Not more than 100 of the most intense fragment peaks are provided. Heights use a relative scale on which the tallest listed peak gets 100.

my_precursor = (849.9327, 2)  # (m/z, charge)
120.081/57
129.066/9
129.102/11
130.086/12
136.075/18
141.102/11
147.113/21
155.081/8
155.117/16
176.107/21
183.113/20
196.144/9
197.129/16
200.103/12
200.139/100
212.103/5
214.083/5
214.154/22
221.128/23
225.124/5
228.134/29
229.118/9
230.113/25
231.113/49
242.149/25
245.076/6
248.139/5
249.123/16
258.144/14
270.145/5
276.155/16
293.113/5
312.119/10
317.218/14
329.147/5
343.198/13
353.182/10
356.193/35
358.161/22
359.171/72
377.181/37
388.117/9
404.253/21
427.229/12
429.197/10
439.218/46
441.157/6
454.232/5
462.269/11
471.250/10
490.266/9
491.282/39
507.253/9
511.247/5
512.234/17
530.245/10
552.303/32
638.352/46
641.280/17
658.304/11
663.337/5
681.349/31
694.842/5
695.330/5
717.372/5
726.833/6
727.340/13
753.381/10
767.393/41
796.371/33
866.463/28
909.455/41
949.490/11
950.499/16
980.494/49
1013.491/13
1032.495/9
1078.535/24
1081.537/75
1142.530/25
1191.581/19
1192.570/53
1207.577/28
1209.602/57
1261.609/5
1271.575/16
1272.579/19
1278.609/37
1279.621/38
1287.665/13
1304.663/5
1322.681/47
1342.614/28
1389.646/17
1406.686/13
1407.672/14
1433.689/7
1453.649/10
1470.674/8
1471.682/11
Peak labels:
ion	m/z
y1 +K	147.113
y2 +E	276.155
y3 +Y	439.218
y4 +L	552.303
y5 +E	681.349
y6 +D	796.371
y7 +L	909.455
y8 +A	980.494
y9 +T	1081.537
y10 +Q	1209.602
y11 +I	1322.681
b2 +FT	249.123
b3 +Q	377.181
b4 +I	490.266
y1-H2O	129.102
y1-NH3	130.086
y2-H2O	258.144
y5-H2O	663.337
y10-H2O	1191.581
y10-NH3	1192.570
y11-H2O	1304.663
y13-H2O²⁺	767.393
b2-H2O	231.113
b3-H2O	359.171
b12-NH3	1406.686
a2	221.128
a4	462.269
int. TQ-H2O	212.103
int. QI-CO	214.154
int. LD	229.118
int. TQ	230.113
int. QI	242.149
int. DE	245.076
int. YE	293.113
int. TQI	343.198
int. LDE	358.161
int. ALDE	429.197
imm. F	120.081
imm. Y	136.075
Leading candidate: FTQIQTALDELYEK
Probability correct: 0.99
Formula: C77H119N17O26
Precursor error: -0.2 ppm
Explained intensity: 52%
Bonds covered: 12 of 13
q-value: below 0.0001
Protein match: Short-chain collagen C4 (MEDL_18867, A0A8S3R8F5)
Protein positions: 118-131
Organism: Mytilus edulis
Precursor neutral mass: 1697.851 Da
Order taken from the database: F1-T2
Looks chimeric with: NIQAEEM[Oxidation]VEFSSGLK [z=2] - b2 228.134, y3 317.218, b3 356.193, y4 404.253, b4 427.229, y5 491.282, y6 638.352, y8 866.463, y9 1013.491, y11 1271.575, y12 1342.614, y13 1470.674

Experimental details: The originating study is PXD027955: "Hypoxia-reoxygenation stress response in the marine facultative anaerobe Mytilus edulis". Material from Mytilus edulis was analysed. The protein sample was treated with trypsin for digestion. Spectra were acquired on Q Exactive.